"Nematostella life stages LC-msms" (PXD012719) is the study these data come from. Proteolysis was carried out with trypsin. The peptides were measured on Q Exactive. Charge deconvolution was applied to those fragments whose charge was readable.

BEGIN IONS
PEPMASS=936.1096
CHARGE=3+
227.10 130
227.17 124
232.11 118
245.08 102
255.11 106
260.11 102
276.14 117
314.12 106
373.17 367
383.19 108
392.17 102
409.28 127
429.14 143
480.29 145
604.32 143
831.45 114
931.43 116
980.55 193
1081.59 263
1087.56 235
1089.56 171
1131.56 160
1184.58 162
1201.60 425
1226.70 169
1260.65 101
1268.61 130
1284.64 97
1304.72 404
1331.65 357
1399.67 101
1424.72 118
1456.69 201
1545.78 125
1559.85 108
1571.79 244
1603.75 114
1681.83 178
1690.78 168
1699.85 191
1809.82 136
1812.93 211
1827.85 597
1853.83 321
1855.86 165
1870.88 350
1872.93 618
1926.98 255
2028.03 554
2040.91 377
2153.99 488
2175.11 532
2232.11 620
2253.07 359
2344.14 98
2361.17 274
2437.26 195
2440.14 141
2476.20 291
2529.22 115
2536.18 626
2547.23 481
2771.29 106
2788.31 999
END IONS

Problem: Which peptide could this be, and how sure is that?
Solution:
* QMADEGFTNIQFDDLTGTWRPHVK (0.99)

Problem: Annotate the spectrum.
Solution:
ion	m/z
y(19)	2232.11
y(17)	2028.03
y(18)	2175.11
y(22)	2547.23
y(21)	2476.20
y(20)	2361.17
y(9)	1081.59
y(16)	1926.98
y(13)	1571.79
y(15)	1812.93
y(8)	980.55
y(14)	1699.85
y(14)-H2O	1681.83
y(4)	480.29
b(4)-NH3	429.14
y(12)	1424.72
a(2)	232.11
y(22)-H2O	2529.22
b(3)-NH3	314.12
b(2)	260.11
y(20)-NH3	2344.14

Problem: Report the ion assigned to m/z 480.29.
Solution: The peak at m/z 480.29 belongs to y(4), i.e. the last 4 residues (PHVK), charge 1+.

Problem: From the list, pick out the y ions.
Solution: y4, y8, y9, y12, y13, y14, y15, y16, y17, y18, y19, y20, y21 and y22.

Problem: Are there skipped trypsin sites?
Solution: No missed cleavages.

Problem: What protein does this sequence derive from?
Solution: phosphoethanolamine N-methyltransferase (NEMVEDRAFT_v1g245654, A7SJF3), residues 203 to 226.